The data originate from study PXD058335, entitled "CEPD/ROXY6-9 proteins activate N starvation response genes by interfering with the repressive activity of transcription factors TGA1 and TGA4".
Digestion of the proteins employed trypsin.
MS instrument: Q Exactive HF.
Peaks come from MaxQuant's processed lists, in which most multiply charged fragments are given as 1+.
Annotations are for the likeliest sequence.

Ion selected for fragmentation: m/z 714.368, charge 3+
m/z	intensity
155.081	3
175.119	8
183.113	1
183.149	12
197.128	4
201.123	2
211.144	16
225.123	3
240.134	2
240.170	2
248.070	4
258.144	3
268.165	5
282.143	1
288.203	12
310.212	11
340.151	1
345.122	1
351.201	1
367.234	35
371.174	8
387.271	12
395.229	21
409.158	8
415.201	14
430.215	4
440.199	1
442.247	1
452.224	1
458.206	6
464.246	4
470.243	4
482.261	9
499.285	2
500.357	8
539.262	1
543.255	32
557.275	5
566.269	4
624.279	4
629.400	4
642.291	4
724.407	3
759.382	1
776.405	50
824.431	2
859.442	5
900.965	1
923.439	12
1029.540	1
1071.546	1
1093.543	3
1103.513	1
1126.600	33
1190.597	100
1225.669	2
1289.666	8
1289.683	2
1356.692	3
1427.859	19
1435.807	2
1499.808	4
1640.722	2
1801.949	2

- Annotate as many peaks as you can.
  175.12 y1 +R, 452.22 y3 +NY, 566.27 y4 +N, 776.41 y6 +PI, 923.44 y7 +M[Oxidation], 1093.54 y9 +GI, 1190.60 y10 +P, 1289.67 y11 +V, 1499.81 y13 +PI, 225.12 b2 +[Gln->pyro-Glu]-QI, 282.14 b3 +G, 395.23 b4 +I, 482.26 b5 +S, 642.29 b6 +C[Carbamidomethyl], 759.38 y6-17, 859.44 y7-64, 1029.54 y9-64, 1126.60 y10-64, 1225.67 y11-64, 1435.81 y13-64, 464.25 b5-18, 624.28 b6-18, 197.13 a2, 367.23 a4, 155.08 internal PG, 183.11 internal IS-18, 183.15 internal PI-28, 201.12 internal IS, 211.14 internal PI, 240.13 internal GIS-18, 248.07 internal SC[Carbamidomethyl], 258.14 internal GIS, 268.17 internal PGI, 310.21 internal PIV, 345.12 internal SC[Carbamidomethyl]P, 371.17 internal C[Carbamidomethyl]PI, 415.20 internal PGIM[Oxidation], 458.21 internal ISC[Carbamidomethyl]P, 470.24 internal C[Carbamidomethyl]PIV

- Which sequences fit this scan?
  [Gln->pyro-Glu]-QIGISC[Carbamidomethyl]PIVPGIM[Oxidation]PINNYR
Confidence: 99%

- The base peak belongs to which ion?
  The identity of the m/z 1190.597 peak is y10: the last 10 residues (PGIMPINNYR), charge 1+.

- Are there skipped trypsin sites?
  No site was missed.

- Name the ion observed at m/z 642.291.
  m/z 642.291 = b6; the first 6 residues (QIGISC), charge 1+.

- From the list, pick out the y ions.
  y1, y3, y4, y6, y7, y9, y10, y11 and y13.